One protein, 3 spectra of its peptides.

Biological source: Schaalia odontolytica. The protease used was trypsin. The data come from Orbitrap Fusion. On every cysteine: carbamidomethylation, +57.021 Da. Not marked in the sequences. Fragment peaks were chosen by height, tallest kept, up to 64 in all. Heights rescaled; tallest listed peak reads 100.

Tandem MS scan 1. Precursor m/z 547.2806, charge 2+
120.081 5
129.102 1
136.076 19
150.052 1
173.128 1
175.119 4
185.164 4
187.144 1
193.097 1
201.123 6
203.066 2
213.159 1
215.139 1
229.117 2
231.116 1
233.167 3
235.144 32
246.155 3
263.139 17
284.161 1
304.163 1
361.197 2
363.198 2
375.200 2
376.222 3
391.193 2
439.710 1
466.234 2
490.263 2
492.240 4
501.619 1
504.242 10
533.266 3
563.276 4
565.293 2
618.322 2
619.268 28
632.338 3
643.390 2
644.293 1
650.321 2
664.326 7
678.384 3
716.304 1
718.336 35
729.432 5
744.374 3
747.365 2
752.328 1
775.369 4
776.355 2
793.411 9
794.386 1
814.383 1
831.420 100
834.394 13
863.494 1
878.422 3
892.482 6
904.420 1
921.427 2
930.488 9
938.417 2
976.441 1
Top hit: YVLVDEEAR
Confidence in the match: secure, 99%
Identified fragments: 136.076: Y immonium; 175.119: y1; 185.164: internal VL-CO; 213.159: internal VL; 235.144: a2; 246.155: y2; 263.139: b2; 375.200: y3; 376.222: b3; 504.242: y4; 619.268: y5; 718.336: y6; 831.420: y7; 930.488: y8

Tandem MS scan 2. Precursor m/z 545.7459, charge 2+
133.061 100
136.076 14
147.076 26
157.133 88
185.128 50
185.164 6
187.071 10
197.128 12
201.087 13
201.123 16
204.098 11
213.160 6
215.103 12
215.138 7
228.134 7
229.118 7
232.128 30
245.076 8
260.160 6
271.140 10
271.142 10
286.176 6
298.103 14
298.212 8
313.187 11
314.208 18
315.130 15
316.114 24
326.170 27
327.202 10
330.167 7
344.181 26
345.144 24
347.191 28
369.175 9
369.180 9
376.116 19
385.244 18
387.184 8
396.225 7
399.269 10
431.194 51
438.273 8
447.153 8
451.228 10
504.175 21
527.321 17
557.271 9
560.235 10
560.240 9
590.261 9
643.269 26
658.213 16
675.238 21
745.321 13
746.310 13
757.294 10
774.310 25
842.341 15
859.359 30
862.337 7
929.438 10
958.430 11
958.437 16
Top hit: AIMDEQGNVN
Confidence in the match: secure, 99%
Identified fragments: 133.061: y1; 157.133: a2; 185.128: b2; 215.103: y2-NH3; 232.128: y2; 271.140: internal GNV; 315.130: internal EQG; 376.116: internal MDE; 431.194: b4; 504.175: internal MDEQ; 560.240: b5; 643.269: y6-NH3; 745.321: b7; 842.341: b8-NH3; 859.359: b8; 958.430: b9

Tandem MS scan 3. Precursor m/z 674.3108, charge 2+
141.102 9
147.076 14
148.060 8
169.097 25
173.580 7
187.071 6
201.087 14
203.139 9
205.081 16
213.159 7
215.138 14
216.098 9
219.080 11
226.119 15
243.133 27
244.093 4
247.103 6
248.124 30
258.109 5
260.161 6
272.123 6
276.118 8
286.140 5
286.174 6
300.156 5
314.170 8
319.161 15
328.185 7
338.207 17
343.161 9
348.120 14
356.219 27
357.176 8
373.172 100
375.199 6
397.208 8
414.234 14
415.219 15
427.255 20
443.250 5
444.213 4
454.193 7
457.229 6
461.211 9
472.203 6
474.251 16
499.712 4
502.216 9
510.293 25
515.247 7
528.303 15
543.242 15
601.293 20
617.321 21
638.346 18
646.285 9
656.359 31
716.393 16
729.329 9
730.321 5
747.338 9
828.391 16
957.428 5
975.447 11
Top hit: M(+15.99)AEIGQTVEPAGE
Confidence in the match: secure, 99%
Identified fragments: 148.060: y1; 187.071: y2-H2O; 205.081: y2; 219.080: b2; 226.119: internal PAG; 258.109: y3-H2O; 276.118: y3; 300.156: internal EIG; 314.170: internal AEI; 348.120: b3; 373.172: y4; 397.208: b4-CH4SO; 461.211: b4; 502.216: y5; 601.293: y6; 646.285: b6; 729.329: b7-H2O; 730.321: b7-NH3; 747.338: b7; 828.391: b8-H2O; 957.428: b9-H2O; 975.447: b9

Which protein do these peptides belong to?
Pyrophosphate--fructose 6-phosphate 1-phosphotransferase (pfp, A0A857A9N8).

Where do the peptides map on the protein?
YVLVDEEAR (53-61), AIMDEQGNVN (253-262), MAEIGQTVEPAGE (393-405).

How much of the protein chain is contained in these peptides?
32 of 405 residues covered (8%).